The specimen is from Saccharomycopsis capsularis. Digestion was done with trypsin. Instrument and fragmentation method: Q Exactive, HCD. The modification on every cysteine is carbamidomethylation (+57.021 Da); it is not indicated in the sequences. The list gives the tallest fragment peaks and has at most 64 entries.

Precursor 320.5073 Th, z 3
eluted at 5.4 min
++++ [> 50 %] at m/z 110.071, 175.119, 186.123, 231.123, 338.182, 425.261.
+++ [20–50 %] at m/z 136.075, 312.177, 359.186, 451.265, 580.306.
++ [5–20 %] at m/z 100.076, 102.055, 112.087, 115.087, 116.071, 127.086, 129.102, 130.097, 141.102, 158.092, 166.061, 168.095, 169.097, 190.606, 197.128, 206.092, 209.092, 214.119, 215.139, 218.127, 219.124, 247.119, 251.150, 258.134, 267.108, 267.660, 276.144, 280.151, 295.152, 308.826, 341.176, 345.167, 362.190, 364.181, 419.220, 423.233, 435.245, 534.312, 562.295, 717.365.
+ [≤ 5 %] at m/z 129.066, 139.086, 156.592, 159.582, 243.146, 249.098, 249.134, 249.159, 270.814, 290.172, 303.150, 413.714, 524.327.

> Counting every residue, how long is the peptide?
7 residues long.

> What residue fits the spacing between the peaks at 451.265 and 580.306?
The spacing comes out at 129.041. That corresponds to glutamate (E), residue mass 129.043.

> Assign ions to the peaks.
175.119 (y1 +R), 338.182 (y2 +Y), 451.265 (y3 +I), 580.306 (y4 +E), 717.365 (y5 +H), 359.186 (y5^2), 423.233 (y6^2 +K), 243.146 (b2 +NK), 190.606 (b3^2 +H), 158.092 (y1-NH3), 562.295 (y4-H2O), 362.190 (b3-H2O), 249.098 (int HE-H2O), 267.108 (int HE), 102.055 (Imm-E), 110.071 (Imm-H), 112.087 (Imm-R-NH3), 136.075 (Imm-Y)

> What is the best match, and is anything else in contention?
NKHEIYR, 99%